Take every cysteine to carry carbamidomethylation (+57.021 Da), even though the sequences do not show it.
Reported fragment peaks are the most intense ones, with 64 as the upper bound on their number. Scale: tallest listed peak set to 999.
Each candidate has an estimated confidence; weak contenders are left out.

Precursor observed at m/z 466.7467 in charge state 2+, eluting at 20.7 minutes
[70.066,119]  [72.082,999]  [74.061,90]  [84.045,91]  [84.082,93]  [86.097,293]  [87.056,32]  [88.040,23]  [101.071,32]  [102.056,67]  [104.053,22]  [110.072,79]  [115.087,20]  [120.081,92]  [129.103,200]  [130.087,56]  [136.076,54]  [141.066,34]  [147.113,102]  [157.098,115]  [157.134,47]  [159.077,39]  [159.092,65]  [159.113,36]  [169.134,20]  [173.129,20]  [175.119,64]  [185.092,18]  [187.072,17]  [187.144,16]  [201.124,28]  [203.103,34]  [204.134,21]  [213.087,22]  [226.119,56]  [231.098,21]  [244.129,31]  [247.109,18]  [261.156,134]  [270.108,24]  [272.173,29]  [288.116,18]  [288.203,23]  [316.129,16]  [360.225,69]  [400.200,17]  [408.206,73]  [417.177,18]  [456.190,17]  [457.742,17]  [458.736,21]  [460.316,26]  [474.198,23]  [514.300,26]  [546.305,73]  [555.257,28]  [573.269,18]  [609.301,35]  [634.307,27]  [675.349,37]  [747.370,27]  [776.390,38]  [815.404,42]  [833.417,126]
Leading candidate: VGTEWVNK
Posterior probability: 99%
Modified residues: none | Molecular formula: C42H65N11O13 | Calculated monoisotopic mass: 931.4763 Da | Error: +2.7 ppm | Matched intensity: 67% | Bonds covered: 7 of 7 | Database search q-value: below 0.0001 | Neutral mass: 931.479 Da | Residues whose order the peaks leave open: none
Peak annotations: imm V 72.082 | imm T 74.061 | imm E-H2O 84.045 | imm K-NH3 84.082 | imm N 87.056 | imm E 102.056 | a2 129.103 | y1-NH3 130.087 | internal GT-H2O 141.066 | y1 147.113 | b2 157.098 | internal GT 159.077 | imm W 159.092 | internal TE-CO 203.103 | internal TE-H2O 213.087 | internal TE 231.098 | y2-NH3 244.129 | y2 261.156 | internal EW 316.129 | y3 360.225 | internal WVN 400.200 | y7-H2O++ 408.206 | internal TEW 417.177 | precursor-H2O++ 457.742 | internal GTEW 474.198 | y4 546.305 | b5-H2O 555.257 | b5 573.269 | y5 675.349 | y6 776.390 | y7-H2O 815.404 | y7 833.417

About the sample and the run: Protein digestion was performed with trypsin. The fragmentation method was HCD.